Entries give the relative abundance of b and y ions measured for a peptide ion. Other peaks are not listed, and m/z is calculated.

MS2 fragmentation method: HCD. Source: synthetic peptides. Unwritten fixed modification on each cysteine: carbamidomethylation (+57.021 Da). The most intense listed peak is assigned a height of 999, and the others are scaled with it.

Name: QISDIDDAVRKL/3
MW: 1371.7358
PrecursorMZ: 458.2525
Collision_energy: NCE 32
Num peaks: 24
132.102 50 y1
208.653 10 y3²⁺
242.150 60 b2
258.187 40 y4²⁺
260.197 80 y2
293.705 270 y5²⁺
329.182 10 b3
351.219 290 y6²⁺
408.732 460 y7²⁺
416.298 280 y3
444.209 40 b4
465.274 589 y8²⁺
515.366 500 y4
522.788 300 y9²⁺
557.293 150 b5
566.304 769 y10²⁺
586.404 539 y5
621.328 140 b11²⁺
622.846 30 y11²⁺
701.430 679 y6
816.457 999 y7
929.541 130 y8
1044.568 40 y9
1131.600 20 y10

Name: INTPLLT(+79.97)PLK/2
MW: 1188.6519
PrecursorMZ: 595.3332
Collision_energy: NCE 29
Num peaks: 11
147.113 120 y1
228.134 739 b2
329.182 300 b3
357.250 200 y3
431.246 210 y7²⁺
481.770 160 y8²⁺
538.264 40 y4
651.348 80 y5
861.485 999 y7
962.532 380 y8
1076.575 190 y9

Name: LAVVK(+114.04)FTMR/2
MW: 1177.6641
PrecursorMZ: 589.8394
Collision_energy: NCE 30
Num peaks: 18
175.119 120 y1
185.128 579 b2
284.197 400 b3
306.159 90 y2
383.265 50 b4
398.710 150 y5²⁺
407.207 160 y3
448.245 370 y6²⁺
497.779 380 y7²⁺
533.297 130 y8²⁺
554.276 579 y4
625.403 70 b5
772.472 20 b6
796.413 999 y5
873.519 10 b7
895.482 989 y6
994.550 619 y7
1065.587 180 y8

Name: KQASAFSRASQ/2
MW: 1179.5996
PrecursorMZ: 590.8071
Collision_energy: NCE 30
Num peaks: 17
147.076 170 y1
234.108 40 y2
257.161 120 b2
328.198 90 b3
383.696 20 y7²⁺
415.230 30 b4
461.247 20 y4
474.257 20 b9²⁺
486.267 30 b5
526.760 100 y10²⁺
548.279 110 y5
695.347 170 y6
766.384 160 y7
853.416 370 y8
924.453 999 y9
1034.538 50 b10
1052.512 509 y10

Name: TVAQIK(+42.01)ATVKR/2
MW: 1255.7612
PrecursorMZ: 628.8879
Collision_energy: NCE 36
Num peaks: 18
175.119 290 y1
201.123 659 b2
272.160 140 b3
303.214 80 y2
372.740 70 y6²⁺
400.219 130 b4
402.282 90 y3
429.282 130 y7²⁺
493.311 60 y8²⁺
503.330 190 y4
513.303 40 b5
528.830 230 y9²⁺
574.367 569 y5
578.364 20 y10²⁺
744.473 999 y6
857.557 829 y7
985.615 350 y8
1056.652 869 y9

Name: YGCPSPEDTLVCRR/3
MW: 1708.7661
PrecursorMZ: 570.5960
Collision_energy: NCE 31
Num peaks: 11
175.119 30 y1
221.092 70 b2
381.123 170 b3
402.729 90 y6²⁺
460.243 30 y7²⁺
573.290 160 y9²⁺
616.806 100 y10²⁺
665.333 999 y11²⁺
745.348 60 y12²⁺
773.859 160 y13²⁺
804.451 20 y6

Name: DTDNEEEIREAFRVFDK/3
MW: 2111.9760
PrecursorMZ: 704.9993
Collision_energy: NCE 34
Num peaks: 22
147.113 170 y1
217.082 400 b2
262.140 60 y2
332.109 70 b3
409.208 40 y3
441.745 20 y7²⁺
446.152 30 b4
508.277 20 y4
575.194 30 b5
584.317 90 y9²⁺
640.859 260 y10²⁺
664.378 10 y5
705.380 300 y11²⁺
769.902 430 y12²⁺
811.446 30 y6
834.423 370 y13²⁺
891.444 659 y14²⁺
926.429 40 b15²⁺
948.958 999 y15²⁺
983.943 80 b16²⁺
999.482 20 y16²⁺
1011.526 40 y8

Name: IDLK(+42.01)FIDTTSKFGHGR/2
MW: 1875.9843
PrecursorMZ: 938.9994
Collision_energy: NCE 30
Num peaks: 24
175.119 90 y1
229.118 210 b2
232.140 180 y2
342.202 160 b3
369.199 90 y3
426.221 280 y4
512.308 400 b4
553.273 20 y10²⁺
573.289 310 y5
659.376 310 b5
683.349 210 y12²⁺
701.384 150 y6
768.402 370 y13²⁺
772.460 90 b6
788.416 290 y7
824.944 400 y14²⁺
882.457 110 y15²⁺
887.487 90 b7
889.464 300 y8
990.512 679 y9
1105.538 999 y10
1218.623 819 y11
1365.691 829 y12
1535.797 90 y13